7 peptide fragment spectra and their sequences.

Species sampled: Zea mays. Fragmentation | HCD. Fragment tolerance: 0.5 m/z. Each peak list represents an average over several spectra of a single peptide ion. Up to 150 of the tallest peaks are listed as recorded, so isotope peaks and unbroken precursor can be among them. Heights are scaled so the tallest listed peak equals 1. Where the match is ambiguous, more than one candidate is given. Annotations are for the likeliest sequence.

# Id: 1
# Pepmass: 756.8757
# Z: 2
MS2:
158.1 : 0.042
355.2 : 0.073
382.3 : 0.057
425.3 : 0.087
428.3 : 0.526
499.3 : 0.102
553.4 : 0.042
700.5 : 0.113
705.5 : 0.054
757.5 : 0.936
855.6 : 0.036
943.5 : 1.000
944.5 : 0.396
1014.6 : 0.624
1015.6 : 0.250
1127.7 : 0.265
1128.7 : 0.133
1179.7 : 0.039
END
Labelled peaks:
m/z 700.5: y6
m/z 943.5: y8
m/z 1014.6: y9
m/z 1127.7: y10
m/z 499.3: b6
m/z 158.1: y1-17
m/z 425.3: y4-17
m/z 944.5: y8+i
m/z 1015.6: y9+i
m/z 1128.7: y10+i
Best hit: AAGGELAWGEEPVAR
Reliability: 90%
Monoisotopic mass: 1511.7369 Da; Bonds covered: 4 of 14; Order not shown by the fragments: A1-E5, W8-G9, E10-R15

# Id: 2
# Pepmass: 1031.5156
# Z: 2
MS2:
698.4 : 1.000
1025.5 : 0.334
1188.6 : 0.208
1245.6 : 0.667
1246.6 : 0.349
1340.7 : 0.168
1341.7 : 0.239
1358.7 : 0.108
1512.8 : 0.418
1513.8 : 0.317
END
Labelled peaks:
m/z 698.4: y6
m/z 1025.5: y9
m/z 1188.6: y10
m/z 1245.6: y11
m/z 1358.7: y12
m/z 1512.8: y14
m/z 1340.7: y12-18
m/z 1341.7: y12-17
m/z 1246.6: y11+i
m/z 1513.8: y14+i
Best hit: ESFADPGLGYVDIPNAQIR
Reliability: 90%
Monoisotopic mass: 2061.0167 Da; Bonds covered: 6 of 18; Order not shown by the fragments: E1-D5, P6-G7, V11-I13, P14-R19

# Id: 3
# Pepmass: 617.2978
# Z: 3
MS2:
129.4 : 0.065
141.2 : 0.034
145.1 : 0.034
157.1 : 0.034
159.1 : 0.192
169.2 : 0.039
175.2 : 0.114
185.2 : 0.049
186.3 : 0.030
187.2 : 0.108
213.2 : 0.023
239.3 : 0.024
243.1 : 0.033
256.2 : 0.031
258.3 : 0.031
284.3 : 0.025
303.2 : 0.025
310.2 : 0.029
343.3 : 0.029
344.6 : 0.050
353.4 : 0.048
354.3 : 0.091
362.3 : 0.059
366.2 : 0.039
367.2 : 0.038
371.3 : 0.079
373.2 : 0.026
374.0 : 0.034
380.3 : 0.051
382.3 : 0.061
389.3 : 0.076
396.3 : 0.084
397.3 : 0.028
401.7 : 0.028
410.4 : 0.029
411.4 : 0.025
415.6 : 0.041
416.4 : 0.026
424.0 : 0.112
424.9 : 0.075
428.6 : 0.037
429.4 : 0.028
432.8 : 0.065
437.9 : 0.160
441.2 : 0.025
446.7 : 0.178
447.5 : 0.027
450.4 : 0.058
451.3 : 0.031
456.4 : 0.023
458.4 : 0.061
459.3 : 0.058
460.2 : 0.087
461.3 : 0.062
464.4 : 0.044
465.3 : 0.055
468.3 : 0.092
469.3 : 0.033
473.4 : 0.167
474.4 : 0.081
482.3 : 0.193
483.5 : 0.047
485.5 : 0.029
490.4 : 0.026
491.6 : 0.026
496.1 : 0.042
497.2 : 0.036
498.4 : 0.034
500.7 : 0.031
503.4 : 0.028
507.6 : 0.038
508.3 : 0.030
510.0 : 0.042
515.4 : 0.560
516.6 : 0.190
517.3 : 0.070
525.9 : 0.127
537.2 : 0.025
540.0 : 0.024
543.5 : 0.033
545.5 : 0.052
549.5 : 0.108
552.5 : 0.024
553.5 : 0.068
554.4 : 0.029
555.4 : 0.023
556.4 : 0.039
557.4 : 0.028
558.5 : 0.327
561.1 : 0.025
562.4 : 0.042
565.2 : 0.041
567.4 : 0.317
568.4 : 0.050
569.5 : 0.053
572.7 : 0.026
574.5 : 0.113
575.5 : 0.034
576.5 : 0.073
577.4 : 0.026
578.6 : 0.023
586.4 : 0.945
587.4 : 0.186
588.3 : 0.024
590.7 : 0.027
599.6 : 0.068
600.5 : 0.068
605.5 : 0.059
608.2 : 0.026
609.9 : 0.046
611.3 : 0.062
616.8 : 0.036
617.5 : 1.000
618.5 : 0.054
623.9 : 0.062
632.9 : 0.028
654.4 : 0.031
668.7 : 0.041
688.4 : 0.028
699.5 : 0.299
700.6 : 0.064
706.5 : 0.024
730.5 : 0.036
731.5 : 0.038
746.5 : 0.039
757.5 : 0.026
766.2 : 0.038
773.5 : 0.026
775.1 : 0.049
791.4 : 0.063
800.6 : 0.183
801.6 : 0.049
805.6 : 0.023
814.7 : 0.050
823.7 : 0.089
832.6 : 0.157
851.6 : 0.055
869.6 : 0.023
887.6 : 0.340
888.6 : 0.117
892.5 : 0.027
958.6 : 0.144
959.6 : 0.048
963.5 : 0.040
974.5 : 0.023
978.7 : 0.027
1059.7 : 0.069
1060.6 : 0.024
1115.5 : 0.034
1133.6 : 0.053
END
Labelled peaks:
m/z 175.2: y1
m/z 371.3: y3
m/z 458.4: y4
m/z 515.4: y5
m/z 586.4: y6
m/z 699.5: y7
m/z 800.6: y8
m/z 887.6: y9
m/z 958.6: y10
m/z 1059.7: y11
m/z 832.6: y17^2
m/z 187.2: b2
m/z 654.4: b7
m/z 791.4: b8
m/z 396.3: b8^2
m/z 892.5: b9
m/z 446.7: b9^2
m/z 963.5: b10
m/z 482.3: b10^2
m/z 525.9: b11^2
m/z 354.3: y3-17
m/z 823.7: y17-18^2
m/z 437.9: b9-18^2
m/z 473.4: b10-18^2
m/z 567.4: b12-18^2
m/z 159.1: a2
m/z 468.3: a5
m/z 516.6: y5+i
m/z 587.4: y6+i
m/z 700.6: y7+i
m/z 801.6: y8+i
m/z 888.6: y9+i
m/z 959.6: y10+i
m/z 1060.6: y11+i
Best hit: DAN[Deamidated]GHGTHTASTIAGSPVR
Reliability: 99%
Monoisotopic mass: 1848.8715 Da; Bonds covered: 12 of 18; Order not shown by the fragments: D1-A2, N3-T7, P17-V18

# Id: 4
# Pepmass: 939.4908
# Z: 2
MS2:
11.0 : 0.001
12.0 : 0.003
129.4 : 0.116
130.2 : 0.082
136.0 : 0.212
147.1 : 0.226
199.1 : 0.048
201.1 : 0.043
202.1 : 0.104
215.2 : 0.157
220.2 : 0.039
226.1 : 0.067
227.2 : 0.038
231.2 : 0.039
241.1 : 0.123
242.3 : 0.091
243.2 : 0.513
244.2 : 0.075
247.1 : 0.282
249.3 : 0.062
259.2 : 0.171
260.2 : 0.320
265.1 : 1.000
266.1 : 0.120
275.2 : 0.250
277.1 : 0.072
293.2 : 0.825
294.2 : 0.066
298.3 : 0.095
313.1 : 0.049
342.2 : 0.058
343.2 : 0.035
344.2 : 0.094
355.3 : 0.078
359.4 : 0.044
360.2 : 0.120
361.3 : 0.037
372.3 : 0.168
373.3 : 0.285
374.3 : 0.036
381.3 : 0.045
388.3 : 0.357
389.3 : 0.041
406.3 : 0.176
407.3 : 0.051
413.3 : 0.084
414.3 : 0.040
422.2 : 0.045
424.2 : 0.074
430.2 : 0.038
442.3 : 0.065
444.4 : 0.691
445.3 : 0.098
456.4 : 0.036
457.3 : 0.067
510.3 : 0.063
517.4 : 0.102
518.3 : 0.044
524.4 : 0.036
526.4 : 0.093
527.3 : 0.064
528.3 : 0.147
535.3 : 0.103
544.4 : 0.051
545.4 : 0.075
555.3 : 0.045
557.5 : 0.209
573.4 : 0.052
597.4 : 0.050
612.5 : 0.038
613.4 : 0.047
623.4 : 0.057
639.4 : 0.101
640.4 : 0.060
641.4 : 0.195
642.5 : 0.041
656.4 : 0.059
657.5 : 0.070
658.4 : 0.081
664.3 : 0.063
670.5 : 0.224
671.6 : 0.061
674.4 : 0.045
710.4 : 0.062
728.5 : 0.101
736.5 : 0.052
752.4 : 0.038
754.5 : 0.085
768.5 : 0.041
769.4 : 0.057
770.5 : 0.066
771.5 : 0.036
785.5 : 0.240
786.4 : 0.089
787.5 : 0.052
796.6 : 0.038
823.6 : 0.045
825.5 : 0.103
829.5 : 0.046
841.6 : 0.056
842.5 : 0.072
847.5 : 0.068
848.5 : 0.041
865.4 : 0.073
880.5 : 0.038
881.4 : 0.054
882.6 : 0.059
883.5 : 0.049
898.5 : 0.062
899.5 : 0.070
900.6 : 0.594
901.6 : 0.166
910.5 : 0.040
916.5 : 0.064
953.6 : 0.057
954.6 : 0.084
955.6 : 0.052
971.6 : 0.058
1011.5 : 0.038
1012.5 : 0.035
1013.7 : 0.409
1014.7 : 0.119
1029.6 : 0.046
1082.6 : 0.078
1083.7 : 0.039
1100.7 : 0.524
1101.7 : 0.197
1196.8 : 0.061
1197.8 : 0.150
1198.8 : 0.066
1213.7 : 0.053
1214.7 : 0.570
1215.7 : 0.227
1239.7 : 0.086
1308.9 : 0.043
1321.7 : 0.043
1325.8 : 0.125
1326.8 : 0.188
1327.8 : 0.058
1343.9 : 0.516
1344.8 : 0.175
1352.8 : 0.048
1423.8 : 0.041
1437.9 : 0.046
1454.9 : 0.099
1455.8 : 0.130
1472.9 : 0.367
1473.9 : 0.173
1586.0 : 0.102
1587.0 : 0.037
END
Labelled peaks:
m/z 147.1: y1
m/z 260.2: y2
m/z 373.3: y3
m/z 444.4: y4
m/z 557.5: y5
m/z 670.5: y6
m/z 785.5: y7
m/z 900.6: y8
m/z 1013.7: y9
m/z 1100.7: y10
m/z 1214.7: y11
m/z 1343.9: y12
m/z 1472.9: y13
m/z 1586.0: y14
m/z 293.2: b2
m/z 406.3: b3
m/z 535.3: b4
m/z 664.3: b5
m/z 865.4: b7
m/z 1321.7: b11
m/z 243.2: y2-17
m/z 882.6: y8-18
m/z 1082.6: y10-18
m/z 1196.8: y11-18
m/z 1197.8: y11-17
m/z 1325.8: y12-18
m/z 1326.8: y12-17
m/z 1454.9: y13-18
m/z 1455.8: y13-17
m/z 275.2: b2-18
m/z 388.3: b3-18
m/z 517.4: b4-18
m/z 847.5: b7-18
m/z 265.1: a2
m/z 136.0: imm(Y)
m/z 374.3: y3+i
m/z 389.3: b3-18+i
m/z 407.3: b3+i
m/z 445.3: y4+i
m/z 671.6: y6+i
m/z 786.4: y7+i
m/z 901.6: y8+i
m/z 1014.7: y9+i
m/z 1101.7: y10+i
m/z 1198.8: y11-17+i
m/z 1215.7: y11+i
m/z 1327.8: y12-17+i
m/z 1344.8: y12+i
m/z 1473.9: y13+i
m/z 1587.0: y14+i
Best hit: EYLEENSLDDLIALLK
Reliability: 99%
Monoisotopic mass: 1876.9670 Da; Bonds covered: 14 of 15; Order not shown by the fragments: E1-Y2

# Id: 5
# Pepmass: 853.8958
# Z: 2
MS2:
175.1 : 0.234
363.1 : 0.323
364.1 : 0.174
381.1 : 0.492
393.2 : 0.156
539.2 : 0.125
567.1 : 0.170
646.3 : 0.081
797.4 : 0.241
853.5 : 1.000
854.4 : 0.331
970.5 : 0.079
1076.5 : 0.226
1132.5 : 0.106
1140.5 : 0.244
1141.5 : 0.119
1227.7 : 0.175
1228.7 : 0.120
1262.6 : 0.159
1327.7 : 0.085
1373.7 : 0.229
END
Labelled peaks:
m/z 393.2: y3
m/z 797.4: y7
m/z 1140.5: y10
m/z 381.1: b3
m/z 567.1: b4
m/z 363.1: b3-18
m/z 539.2: a4
m/z 1141.5: y10+i
Best hit: ENHWLDDGAYLM[Oxidation]VK
Reliability: 90%
Monoisotopic mass: 1705.7770 Da; Bonds covered: 4 of 13; Order not shown by the fragments: E1-H3, L5-D7, G8-L11, M12-K14

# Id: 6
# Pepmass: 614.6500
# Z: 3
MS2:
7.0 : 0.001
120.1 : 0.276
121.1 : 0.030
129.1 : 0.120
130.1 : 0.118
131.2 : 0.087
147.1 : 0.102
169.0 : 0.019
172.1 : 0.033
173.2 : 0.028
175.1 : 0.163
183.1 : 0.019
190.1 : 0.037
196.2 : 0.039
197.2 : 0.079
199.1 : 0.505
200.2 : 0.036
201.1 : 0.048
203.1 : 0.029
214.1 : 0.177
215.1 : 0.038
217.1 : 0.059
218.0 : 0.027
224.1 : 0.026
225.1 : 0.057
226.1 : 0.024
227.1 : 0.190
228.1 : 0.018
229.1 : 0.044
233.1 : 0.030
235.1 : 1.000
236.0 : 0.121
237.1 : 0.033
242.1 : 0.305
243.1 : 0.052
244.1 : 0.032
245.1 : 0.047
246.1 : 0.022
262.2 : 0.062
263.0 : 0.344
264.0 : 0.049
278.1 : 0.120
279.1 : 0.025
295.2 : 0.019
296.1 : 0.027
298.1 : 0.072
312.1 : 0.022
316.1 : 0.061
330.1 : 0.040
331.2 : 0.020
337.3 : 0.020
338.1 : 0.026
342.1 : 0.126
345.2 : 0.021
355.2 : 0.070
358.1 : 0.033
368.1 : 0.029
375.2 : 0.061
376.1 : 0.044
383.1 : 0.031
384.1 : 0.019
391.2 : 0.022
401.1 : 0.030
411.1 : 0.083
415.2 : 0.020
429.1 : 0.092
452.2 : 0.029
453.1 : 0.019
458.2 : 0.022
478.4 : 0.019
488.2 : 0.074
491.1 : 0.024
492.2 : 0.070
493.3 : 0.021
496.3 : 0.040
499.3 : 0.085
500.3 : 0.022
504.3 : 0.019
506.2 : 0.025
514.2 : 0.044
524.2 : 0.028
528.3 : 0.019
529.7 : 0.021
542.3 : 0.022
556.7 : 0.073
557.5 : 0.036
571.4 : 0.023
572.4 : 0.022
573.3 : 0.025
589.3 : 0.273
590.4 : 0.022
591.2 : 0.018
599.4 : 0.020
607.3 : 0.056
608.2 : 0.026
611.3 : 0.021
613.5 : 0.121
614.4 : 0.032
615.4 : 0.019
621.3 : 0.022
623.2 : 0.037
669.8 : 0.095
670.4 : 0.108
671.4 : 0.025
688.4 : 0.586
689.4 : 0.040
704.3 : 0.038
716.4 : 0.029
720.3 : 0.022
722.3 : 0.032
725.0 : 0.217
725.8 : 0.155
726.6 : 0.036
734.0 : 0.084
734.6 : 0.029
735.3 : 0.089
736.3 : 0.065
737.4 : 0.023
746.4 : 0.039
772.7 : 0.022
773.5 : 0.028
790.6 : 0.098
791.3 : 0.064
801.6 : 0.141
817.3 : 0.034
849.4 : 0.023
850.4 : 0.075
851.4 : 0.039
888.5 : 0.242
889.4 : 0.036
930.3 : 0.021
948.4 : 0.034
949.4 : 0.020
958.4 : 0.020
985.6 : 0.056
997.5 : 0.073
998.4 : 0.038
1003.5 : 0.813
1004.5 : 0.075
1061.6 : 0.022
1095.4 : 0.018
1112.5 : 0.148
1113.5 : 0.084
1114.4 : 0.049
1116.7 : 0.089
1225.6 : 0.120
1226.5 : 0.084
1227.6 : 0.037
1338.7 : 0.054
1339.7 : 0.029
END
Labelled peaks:
m/z 147.1: y1
m/z 278.1: y2
m/z 391.2: y3
m/z 492.2: y4
m/z 607.3: y5
m/z 735.3: y6
m/z 850.4: y7
m/z 997.5: y8
m/z 499.3: y8^2
m/z 1112.5: y9
m/z 1225.6: y10
m/z 1338.7: y11
m/z 669.8: y11^2
m/z 734.0: y12^2
m/z 790.6: y13^2
m/z 263.0: b2
m/z 504.3: b4
m/z 129.1: y1-18
m/z 725.0: y12-18^2
m/z 245.1: b2-18
m/z 358.1: b3-18
m/z 235.1: a2
m/z 589.3: y5-18 or a5
m/z 120.1: imm(F)
m/z 493.3: y4+i
m/z 608.2: y5+i
m/z 851.4: y7+i
m/z 998.4: y8+i
m/z 1113.5: y9+i
m/z 1226.5: y10+i
m/z 1339.7: y11+i
Best hit: DFLQIIDFDKDTIMK
Reliability: 99%
Monoisotopic mass: 1840.9281 Da; Bonds covered: 13 of 14; Order not shown by the fragments: D1-F2

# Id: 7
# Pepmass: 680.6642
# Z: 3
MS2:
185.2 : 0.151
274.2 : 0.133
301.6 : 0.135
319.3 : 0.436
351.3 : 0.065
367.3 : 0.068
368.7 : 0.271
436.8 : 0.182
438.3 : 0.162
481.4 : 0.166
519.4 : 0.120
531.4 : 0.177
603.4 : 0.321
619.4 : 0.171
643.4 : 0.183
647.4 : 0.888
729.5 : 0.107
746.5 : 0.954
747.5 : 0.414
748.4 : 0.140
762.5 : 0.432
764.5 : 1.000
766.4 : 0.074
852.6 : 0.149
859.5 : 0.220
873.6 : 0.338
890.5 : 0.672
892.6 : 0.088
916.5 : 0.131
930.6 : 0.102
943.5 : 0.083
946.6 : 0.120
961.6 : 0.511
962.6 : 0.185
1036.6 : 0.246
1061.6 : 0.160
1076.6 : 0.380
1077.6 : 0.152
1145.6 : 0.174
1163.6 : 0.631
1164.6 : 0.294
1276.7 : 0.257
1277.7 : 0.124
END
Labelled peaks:
m/z 319.3: y3
m/z 603.4: y5
m/z 890.5: y8
m/z 961.6: y9
m/z 481.4: y9^2
m/z 1076.6: y10
m/z 1163.6: y11
m/z 1276.7: y12
m/z 764.5: b7
m/z 438.3: y4-18
m/z 943.5: y9-18
m/z 1145.6: y11-18
m/z 647.4: b6-18
m/z 746.5: b7-18
m/z 859.5: b8-18
m/z 1061.6: b10-18
m/z 531.4: b10-18^2
m/z 852.6: b16-18^2
m/z 747.5: b7-18+i
m/z 962.6: y9+i
m/z 1077.6: y10+i
m/z 1164.6: y11+i
m/z 1277.7: y12+i
Best hit: EQGHNVVLSDAEGTFHATK
Reliability: 90%
Monoisotopic mass: 2038.9708 Da; Bonds covered: 7 of 18; Order not shown by the fragments: E1-V7, E12-T14, F15-H16, A17-K19